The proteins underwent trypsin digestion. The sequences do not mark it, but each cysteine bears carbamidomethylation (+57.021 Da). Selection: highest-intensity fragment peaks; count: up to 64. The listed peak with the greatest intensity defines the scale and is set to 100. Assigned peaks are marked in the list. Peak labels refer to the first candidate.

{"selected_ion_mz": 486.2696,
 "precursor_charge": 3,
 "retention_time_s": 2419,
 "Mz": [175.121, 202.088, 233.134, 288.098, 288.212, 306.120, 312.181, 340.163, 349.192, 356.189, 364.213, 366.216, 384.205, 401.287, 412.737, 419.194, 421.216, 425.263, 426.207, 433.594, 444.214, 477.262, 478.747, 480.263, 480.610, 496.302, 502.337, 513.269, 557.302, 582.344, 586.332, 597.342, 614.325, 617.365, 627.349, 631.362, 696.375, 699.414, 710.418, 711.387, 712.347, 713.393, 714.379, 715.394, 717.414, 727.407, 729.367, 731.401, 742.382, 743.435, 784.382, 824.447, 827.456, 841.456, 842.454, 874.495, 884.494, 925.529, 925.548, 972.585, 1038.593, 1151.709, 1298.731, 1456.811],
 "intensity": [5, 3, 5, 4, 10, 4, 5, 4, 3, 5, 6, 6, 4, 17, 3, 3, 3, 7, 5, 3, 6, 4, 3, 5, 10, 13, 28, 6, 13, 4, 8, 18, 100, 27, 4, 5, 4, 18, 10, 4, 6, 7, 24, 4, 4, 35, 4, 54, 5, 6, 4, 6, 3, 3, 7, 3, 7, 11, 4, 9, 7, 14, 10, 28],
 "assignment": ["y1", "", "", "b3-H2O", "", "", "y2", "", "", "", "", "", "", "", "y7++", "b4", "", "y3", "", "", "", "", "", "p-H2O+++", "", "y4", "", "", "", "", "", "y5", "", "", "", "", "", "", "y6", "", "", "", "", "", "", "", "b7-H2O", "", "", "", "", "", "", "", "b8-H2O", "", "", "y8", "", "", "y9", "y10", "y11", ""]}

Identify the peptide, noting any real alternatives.
GTM(ox)ILTNLTALHR
Probability: 99%

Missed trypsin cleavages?
Missed cleavages: none.

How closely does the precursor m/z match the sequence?
Compared with the calculated m/z (486.2695), the error amounts to +0.1 ppm.